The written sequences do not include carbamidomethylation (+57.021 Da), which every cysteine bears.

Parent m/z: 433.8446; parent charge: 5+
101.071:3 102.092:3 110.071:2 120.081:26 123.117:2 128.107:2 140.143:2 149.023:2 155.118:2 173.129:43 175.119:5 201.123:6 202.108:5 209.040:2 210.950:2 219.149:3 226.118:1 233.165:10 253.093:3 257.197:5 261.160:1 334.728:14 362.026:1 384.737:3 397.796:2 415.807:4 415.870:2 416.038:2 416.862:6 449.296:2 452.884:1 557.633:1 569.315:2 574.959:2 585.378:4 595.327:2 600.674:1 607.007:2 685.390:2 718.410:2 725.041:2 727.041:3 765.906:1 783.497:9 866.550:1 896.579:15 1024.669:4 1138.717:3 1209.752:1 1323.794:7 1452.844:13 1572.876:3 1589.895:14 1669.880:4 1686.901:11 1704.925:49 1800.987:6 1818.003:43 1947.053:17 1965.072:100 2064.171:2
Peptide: TVFLDHENANKILNRPKR
Estimated confidence: 99%
Modifications: none
Theoretical neutral mass: 2164.1865 Da
Mass error: +0.0 ppm
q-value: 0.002
Source protein: Coagulation factor IX (F9, P00740)
Taxon: Homo sapiens
Precursor neutral mass: 2164.187 Da
Order not shown by the fragments: T1-V2, L13-K17
Fragment annotation: 1965.072 = y16, 1704.925 = y14, 1818.003 = y15, 173.129 = a2, 120.081 = imm(F), 1947.053 = y16-H2O, 896.579 = y7, 1589.895 = y13, 1452.844 = y12, 1686.901 = y14-H2O, 233.165 = int(FL-CO), 783.497 = y6, 1323.794 = y11, 201.123 = b2, 1800.987 = y15-NH3, 175.119 = y1, 1024.669 = y8, 1138.717 = y9, 253.093 = int(DH), 1572.876 = y13-NH3, 110.071 = imm(H), 718.410 = y12-NH3²⁺, 261.160 = int(FL), 1209.752 = y10

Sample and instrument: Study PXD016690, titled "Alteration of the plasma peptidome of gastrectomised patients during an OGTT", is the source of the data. The sample derives from Homo sapiens. The sample: material: blood plasma; extract: acetonitrile precipitation and HLB solid-phase extraction (peptides). Digestion enzyme: none used. Data acquired on Q Exactive.